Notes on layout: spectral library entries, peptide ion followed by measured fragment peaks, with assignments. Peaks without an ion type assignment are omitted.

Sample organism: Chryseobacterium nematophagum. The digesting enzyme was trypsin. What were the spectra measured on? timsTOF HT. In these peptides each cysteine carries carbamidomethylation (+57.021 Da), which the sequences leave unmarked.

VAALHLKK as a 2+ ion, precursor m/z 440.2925
322.186 17 int. ALH
355.238 11 b4
388.293 11 y3
393.225 12 int. AALH
525.351 12 y4
638.436 29 y5
709.471 57 y6
780.508 100 y7
P(correct): 99%